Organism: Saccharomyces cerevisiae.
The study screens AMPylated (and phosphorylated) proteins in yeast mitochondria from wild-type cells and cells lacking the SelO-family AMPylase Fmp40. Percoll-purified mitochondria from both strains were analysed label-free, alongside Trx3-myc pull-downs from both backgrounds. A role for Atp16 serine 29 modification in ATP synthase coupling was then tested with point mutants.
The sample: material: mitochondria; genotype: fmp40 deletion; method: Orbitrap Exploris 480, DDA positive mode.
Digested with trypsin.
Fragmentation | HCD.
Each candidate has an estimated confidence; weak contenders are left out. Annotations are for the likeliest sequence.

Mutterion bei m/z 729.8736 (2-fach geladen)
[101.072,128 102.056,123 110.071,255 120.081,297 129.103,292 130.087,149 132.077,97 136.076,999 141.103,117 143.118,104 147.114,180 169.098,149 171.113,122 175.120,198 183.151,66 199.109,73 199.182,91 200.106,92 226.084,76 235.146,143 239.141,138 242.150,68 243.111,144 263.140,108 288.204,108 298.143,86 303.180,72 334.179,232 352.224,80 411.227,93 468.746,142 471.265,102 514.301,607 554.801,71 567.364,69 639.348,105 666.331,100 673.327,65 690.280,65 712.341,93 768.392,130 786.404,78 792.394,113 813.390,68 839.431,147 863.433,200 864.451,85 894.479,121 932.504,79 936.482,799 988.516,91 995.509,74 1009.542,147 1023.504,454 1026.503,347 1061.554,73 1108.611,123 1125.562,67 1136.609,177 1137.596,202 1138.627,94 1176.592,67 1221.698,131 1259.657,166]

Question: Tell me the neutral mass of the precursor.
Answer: 1457.733 Da, i.e. (m/z − 1.00728) × 2.

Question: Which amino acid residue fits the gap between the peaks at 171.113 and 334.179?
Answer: The peaks are 163.066 apart, matching tyrosine (Y) with residue mass 163.063.

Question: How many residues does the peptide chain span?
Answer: Residue count: 12.

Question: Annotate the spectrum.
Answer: 175.120 (y1), 288.204 (y2), 514.301 (y4), 792.394 (y6), 863.433 (y7), 1026.503 (y8), 1125.562 (y9), 171.113 (b2), 334.179 (b3), 143.118 (a2), 102.056 (imm E), 136.076 (imm Y)

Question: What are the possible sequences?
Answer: GLYVYAYDPELR
Confidence in the match: 99%
Further peaks fit a co-eluting peptide: LSRPLPDDEIIPAELYSTR, 3+, precursor 729.06. Ions: 567.364 (b5), 639.348 (y5), 768.392 (y6), 839.431 (y7), 894.479 (b8), 936.482 (y8), 1136.609 (b10)